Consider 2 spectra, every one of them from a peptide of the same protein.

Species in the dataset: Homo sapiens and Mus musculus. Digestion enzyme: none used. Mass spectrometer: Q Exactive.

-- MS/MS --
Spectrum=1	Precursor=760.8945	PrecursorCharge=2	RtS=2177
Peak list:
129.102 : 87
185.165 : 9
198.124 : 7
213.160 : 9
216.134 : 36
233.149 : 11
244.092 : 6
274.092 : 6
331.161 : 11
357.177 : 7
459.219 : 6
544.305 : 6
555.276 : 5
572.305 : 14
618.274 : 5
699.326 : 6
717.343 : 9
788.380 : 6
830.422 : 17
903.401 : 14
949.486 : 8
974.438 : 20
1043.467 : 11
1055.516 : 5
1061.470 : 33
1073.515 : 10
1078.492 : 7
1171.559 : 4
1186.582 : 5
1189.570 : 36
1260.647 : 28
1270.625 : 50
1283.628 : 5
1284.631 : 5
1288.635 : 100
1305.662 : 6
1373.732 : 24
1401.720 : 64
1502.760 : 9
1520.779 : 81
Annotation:
  233.149 y2 +IT
  949.486 y9
  1305.662 y12 +DQL
  216.134 b2 +SK
  331.161 b3 +D
  459.219 b4 +Q
  572.305 b5 +L
  788.380 b7 +SE
  903.401 b8 +D
  974.438 b9 +A
  1061.470 b10 +S
  1189.570 b11 +K
  1288.635 b12 +V
  1401.720 b13 +I
  198.124 b2-H2O
  555.276 b5-NH3
  1043.467 b10-H2O
  1171.559 b11-H2O
  1270.625 b12-H2O
  544.305 a5
  1260.647 a12
  1373.732 a13
  1520.779 p
  185.165 int. VI-CO
  213.160 int. VI
  244.092 int. DQ
  357.177 int. DQL
Putative IDs:
1. SKDQLSEDASKVIT, 99%

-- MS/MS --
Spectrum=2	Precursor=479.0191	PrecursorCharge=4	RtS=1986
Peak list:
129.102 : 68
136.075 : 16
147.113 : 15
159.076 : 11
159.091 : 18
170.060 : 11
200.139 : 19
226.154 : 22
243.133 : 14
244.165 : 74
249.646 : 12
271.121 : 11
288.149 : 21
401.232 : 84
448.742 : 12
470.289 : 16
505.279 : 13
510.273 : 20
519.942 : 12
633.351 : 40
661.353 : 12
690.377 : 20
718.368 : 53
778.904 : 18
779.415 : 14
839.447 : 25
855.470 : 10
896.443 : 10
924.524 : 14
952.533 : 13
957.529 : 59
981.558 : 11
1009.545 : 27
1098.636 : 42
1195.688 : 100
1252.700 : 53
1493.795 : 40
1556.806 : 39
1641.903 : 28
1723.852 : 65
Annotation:
  147.113 y1 +K
  244.165 y2 +P
  1098.636 y10
  1195.688 y11 +P
  1252.700 y12 +G
  288.149 b2 +MR
  401.232 b3 +L
  249.646 b4(2+) +P
  661.353 b5 +Y
  718.368 b6 +G
  1556.806 b14
  778.904 b14(2+)
  129.102 y1-H2O
  226.154 y2-H2O
  271.121 b2-NH3
  633.351 a5
  690.377 a6
  136.075 immonium Y
Putative IDs:
1. MRLPYGPGKSRANQIPK, 99%

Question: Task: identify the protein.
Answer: Secretogranin-2 (Scg2, Q03517, Mus musculus).

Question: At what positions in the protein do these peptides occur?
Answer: SKDQLSEDASKVIT (301-314), MRLPYGPGKSRANQIPK (466-482).

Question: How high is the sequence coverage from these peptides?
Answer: Of 617 residues, they cover 31 (5%).